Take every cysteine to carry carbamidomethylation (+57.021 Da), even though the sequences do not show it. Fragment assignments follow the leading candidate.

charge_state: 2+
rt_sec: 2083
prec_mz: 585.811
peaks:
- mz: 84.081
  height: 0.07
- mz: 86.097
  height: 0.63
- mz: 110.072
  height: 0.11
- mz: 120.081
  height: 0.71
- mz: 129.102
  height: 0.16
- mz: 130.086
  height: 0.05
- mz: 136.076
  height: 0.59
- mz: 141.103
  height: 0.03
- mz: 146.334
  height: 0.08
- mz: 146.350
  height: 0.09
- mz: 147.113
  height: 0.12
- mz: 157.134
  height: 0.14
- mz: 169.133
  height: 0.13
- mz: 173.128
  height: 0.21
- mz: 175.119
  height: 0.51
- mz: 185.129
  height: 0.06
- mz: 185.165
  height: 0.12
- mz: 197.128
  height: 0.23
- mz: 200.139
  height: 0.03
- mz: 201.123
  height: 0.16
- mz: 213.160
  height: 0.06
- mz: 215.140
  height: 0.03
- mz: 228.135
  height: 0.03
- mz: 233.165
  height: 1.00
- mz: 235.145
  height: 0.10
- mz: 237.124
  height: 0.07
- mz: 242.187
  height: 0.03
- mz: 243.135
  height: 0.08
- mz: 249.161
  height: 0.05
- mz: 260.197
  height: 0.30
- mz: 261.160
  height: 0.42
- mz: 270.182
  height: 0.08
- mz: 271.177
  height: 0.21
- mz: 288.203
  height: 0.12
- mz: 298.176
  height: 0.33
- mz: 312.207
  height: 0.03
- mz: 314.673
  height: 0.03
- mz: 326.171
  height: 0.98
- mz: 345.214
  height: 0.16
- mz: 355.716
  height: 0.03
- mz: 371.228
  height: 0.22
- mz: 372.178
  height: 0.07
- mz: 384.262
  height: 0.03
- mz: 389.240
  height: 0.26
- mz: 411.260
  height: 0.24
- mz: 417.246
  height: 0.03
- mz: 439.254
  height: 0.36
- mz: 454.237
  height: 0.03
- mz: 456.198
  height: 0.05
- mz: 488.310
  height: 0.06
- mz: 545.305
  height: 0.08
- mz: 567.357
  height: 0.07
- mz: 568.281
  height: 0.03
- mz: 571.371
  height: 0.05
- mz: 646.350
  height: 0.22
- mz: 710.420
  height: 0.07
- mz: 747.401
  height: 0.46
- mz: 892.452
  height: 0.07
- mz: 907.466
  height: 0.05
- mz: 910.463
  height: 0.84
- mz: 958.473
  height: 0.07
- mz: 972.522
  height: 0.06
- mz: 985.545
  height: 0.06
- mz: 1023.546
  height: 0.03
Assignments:
- 175.119: y1
- 288.203: y2
- 417.246: y3
- 545.305: y4
- 646.350: y5
- 747.401: y6
- 910.463: y7
- 1023.546: y8
- 261.160: b2
- 271.177: y2-NH3
- 314.673: y5-H2O^2+
- 892.452: y7-H2O
- 233.165: a2
- 215.140: EL-CO internal
- 243.135: EL internal
- 86.097: L/I immonium
- 120.081: F immonium
- 136.076: Y immonium
Possible sequences:
1) FLYTTQELR 99%
Elemental formula: C54H83N13O16
Share of listed intensity explained: 51%
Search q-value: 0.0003
Organism: Psylliodes chrysocephalus
Observed mass: 1169.607 Da

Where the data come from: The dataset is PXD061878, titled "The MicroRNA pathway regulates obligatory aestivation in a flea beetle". The sample was prepared from Psylliodes chrysocephalus. Proteolysis: trypsin. Fragmentation by HCD; spectra measured on Q Exactive.